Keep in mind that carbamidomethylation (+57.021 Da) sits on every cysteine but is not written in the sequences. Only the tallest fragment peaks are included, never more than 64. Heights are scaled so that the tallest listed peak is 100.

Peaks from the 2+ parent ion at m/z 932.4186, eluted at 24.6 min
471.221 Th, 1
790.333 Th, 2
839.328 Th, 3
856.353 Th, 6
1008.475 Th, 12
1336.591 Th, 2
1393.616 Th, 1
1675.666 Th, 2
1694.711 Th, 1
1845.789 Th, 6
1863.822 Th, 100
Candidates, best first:
#1 VANGEGPCAPPEYAEFR - high
Share of listed intensity explained: 93%; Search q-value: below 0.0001; Species: Periconia digitata
Fragment annotation: 1008.48 is y8, 1336.59 is y11, 1393.62 is y12, 790.33 is y14^2, 471.22 is b5, 856.35 is b9, 839.33 is b9-NH3, 1863.82 is precursor

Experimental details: The sample analysed here came from Periconia digitata. The sample: strain: Y3 (CNCM I-4278); material: mycelium. Proteolysis: trypsin. Recorded on timsTOF Pro.